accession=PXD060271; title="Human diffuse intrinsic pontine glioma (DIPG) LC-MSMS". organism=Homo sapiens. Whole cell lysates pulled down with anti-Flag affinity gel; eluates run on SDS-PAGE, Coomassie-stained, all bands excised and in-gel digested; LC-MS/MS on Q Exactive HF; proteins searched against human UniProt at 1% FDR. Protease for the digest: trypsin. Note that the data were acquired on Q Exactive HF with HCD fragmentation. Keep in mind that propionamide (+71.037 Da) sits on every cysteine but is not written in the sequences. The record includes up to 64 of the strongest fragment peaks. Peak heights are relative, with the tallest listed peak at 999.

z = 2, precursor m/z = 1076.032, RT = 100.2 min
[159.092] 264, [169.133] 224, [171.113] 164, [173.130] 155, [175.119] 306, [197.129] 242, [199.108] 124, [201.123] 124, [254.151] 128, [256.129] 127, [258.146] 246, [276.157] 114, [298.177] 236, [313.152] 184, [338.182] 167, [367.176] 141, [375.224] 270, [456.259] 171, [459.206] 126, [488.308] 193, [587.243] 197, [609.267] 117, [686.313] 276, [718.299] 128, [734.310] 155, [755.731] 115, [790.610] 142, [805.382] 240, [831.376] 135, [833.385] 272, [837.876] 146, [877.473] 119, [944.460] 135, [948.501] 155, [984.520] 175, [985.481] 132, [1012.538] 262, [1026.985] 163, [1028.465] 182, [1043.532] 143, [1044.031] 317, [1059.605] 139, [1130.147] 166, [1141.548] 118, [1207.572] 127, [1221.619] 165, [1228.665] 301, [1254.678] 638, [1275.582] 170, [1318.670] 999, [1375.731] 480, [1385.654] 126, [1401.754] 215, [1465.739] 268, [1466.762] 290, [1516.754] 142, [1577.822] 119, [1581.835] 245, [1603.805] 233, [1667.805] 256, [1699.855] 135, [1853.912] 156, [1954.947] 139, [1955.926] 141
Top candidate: VPTWSDFPSWAM[+15.9949]ELLVEK
Match confidence: very high
Mods: oxidation on M12 | Formula: C101H147N21O29S | Intensity explained: 44% | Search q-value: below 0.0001 | Source protein: Zinc finger RNA-binding protein (ZFR, Q96KR1) | Species: Homo sapiens | Measured neutral mass: 2150.049 Da
Fragment ions: 276.157 y2; 375.224 y3; 488.308 y4; 877.473 y7; 948.501 y8; 1221.619 y10; 1318.670 y11; 1465.739 y12; 1667.805 y14; 1954.947 y16; 197.129 b2; 298.177 b3; 686.313 b6; 833.385 b7; 258.146 y2-H2O; 1254.678 y11-CH4SO; 1401.754 y12-CH4SO; 1603.805 y14-CH4SO; 169.133 a2; 1044.031 prec-CH4SO^2+; 159.092 immonium W